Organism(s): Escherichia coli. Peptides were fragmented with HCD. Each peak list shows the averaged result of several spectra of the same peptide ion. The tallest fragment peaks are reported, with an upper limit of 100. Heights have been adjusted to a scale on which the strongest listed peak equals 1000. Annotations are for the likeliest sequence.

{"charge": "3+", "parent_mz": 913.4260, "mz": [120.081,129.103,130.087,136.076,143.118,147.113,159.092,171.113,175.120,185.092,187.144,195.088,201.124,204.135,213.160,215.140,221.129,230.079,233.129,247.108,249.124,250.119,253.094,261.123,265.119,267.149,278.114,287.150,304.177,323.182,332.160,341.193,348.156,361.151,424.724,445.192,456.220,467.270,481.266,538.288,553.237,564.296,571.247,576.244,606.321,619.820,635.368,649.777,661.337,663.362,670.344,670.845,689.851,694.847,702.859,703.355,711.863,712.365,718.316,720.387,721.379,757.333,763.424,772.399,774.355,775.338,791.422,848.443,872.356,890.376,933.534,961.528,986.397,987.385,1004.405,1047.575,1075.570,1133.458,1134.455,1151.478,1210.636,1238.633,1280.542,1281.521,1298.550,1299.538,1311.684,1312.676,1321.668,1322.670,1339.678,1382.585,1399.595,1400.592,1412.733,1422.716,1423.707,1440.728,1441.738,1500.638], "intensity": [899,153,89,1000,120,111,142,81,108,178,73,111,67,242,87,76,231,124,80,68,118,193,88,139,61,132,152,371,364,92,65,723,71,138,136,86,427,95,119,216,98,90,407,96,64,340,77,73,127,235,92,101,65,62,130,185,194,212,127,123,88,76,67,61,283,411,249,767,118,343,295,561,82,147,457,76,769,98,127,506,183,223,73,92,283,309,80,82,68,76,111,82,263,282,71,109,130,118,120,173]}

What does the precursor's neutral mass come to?
It is 2737.256 Da, since (m/z − 1.00728) × 3 gives that value.

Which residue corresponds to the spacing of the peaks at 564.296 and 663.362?
It works out to 99.066, which fits valine (V) (residue mass 99.068).

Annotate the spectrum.
* 147.113 = y(1) +K
* 204.135 = y(2) +G
* 341.193 = y(3) +H
* 456.220 = y(4) +D
* 571.247 = y(5) +N(deam)
* 718.316 = y(6) +F
* 775.338 = y(7) +G
* 445.192 = y(8)^2 +N
* 1004.405 = y(9) +D
* 1151.478 = y(10) +F
* 576.244 = y(10)^2
* 1298.550 = y(11) +F
* 649.777 = y(11)^2
* 1399.595 = y(12) +T
* 1500.638 = y(13) +T
* 304.177 = b(2) +FR
* 564.296 = b(4) +PY
* 663.362 = b(5) +V
* 720.387 = b(6) +G
* 791.422 = b(7) +A
* 848.443 = b(8) +G
* 424.724 = b(8)^2
* 961.528 = b(9) +I
* 481.266 = b(9)^2
* 1075.570 = b(10) +N
* 538.288 = b(10)^2
* 1238.633 = b(11) +Y
* 619.820 = b(11)^2
* 1339.678 = b(12) +T
* 670.344 = b(12)^2
* 1440.728 = b(13) +T
* 129.103 = y(1)-18
* 130.087 = y(1)-17
* 553.237 = y(5)-18
* 757.333 = y(7)-18
* 872.356 = y(8)-17
* 986.397 = y(9)-18
* 987.385 = y(9)-17
* 1133.458 = y(10)-18
* 1134.455 = y(10)-17
* 1280.542 = y(11)-18
* 1281.521 = y(11)-17
* 287.150 = b(2)-17
* 323.182 = b(5)-18^2
* 703.355 = b(6)-17
* 1321.668 = b(12)-18
* 661.337 = b(12)-18^2
* 1422.716 = b(13)-18
* 1423.707 = b(13)-17
* 711.863 = b(13)-18^2
* 635.368 = a(5)
* 763.424 = a(7)
* 933.534 = a(9)
* 1047.575 = a(10)
* 1210.636 = a(11)
* 1311.684 = a(12)
* 1412.733 = a(13)
* 143.118 = int GI-28
* 171.113 = int GI
* 195.088 = int HG
* 221.129 = int TF-28
* 230.079 = int DN
* 233.129 = int PY-28
* 247.108 = int YT-18
* 249.124 = int TF
* 250.119 = int NY-28
* 253.094 = int DH
* 261.123 = int PY
* 265.119 = int YT
* 278.114 = int NY
* 120.081 = immonium F
* 136.076 = immonium Y
* 670.845 = b(12)^2+i
* 712.365 = b(13)-18^2+i
* 721.379 = b(6)+i
* 1299.538 = y(11)+i
* 1312.676 = a(12)+i
* 1322.670 = b(12)-18+i
* 1400.592 = y(12)+i
* 1441.738 = b(13)+i

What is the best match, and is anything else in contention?
FRPYVGAGINYTTFFDNGFN(deam)DHGK (fairly confident)